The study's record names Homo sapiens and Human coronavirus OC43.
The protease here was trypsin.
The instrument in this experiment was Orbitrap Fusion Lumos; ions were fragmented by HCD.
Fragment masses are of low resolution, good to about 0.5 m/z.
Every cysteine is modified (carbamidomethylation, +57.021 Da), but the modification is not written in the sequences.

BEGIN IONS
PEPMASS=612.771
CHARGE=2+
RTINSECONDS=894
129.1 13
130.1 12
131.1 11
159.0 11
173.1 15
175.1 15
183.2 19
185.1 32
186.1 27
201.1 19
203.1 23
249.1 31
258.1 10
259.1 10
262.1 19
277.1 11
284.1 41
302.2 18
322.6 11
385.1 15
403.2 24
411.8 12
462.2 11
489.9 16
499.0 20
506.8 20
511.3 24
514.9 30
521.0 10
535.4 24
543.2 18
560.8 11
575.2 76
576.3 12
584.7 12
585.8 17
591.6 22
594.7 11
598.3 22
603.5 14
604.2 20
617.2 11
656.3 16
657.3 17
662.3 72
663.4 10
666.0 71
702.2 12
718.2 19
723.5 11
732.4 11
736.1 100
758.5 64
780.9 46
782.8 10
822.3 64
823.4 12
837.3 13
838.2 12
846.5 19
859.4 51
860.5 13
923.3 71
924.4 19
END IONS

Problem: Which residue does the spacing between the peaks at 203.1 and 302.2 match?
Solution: A gap of 99.1 fits valine (V), residue mass 99.1.

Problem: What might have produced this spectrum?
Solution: DSVTCSPGM(+15.99)VR
Reliability: 99%
Alternatives: -

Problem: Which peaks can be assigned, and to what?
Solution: 575.2: y(5), 662.3: y(6), 923.3: y(8), 822.3: y(7), 284.1: b(3)-18, 185.1: b(2)-18, 403.2: b(4), 203.1: b(2), 924.4: y(8) 13C, 302.2: b(3), 385.1: b(4)-18, 175.1: y(1) or a(2), 576.3: y(5) 13C, 411.8: y(7)^2+, 823.4: y(7) 13C, 462.2: y(8)^2+, 663.4: y(6) 13C

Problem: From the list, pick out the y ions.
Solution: y5, y6, y7 and y8.